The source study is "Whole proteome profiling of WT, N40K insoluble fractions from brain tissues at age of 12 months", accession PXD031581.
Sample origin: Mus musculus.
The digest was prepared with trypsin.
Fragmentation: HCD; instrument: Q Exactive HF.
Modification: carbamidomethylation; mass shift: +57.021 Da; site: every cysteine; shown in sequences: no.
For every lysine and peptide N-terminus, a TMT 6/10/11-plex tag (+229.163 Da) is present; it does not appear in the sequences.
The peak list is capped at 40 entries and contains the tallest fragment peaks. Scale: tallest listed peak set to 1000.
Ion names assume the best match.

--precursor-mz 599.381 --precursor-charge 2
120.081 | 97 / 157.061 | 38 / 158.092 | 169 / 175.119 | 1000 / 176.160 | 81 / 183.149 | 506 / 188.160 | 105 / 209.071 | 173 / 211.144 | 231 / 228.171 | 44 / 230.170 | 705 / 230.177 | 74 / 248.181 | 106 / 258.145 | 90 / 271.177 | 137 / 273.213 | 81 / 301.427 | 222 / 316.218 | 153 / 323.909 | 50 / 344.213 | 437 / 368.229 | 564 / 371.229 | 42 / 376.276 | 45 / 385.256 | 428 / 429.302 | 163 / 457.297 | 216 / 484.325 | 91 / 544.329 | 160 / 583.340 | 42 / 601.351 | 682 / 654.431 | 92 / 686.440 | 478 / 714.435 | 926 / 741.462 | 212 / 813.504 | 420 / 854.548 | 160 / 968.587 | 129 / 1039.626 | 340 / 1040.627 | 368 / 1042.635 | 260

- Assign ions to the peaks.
  - y1, 175.119
- y3, 385.256
- y4, 484.325
- y6, 654.431
- y7, 741.462
- y8, 854.548
- b1, 344.213
- b2, 457.297
- b3, 544.329
- b4, 601.351
- b5, 714.435
- b6, 813.504
- y1-NH3, 158.092
- y2-NH3, 271.177
- y3-NH3, 368.229
- b4-H2O, 583.340
- a1, 316.218
- a2, 429.302
- a5, 686.440
- PI-CO internal, 183.149
- PI internal, 211.144
- LSG internal, 258.145
- LSGL internal, 371.229
- tag ion, 230.170

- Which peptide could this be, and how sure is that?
  NLSGLVPIR - very high, 99%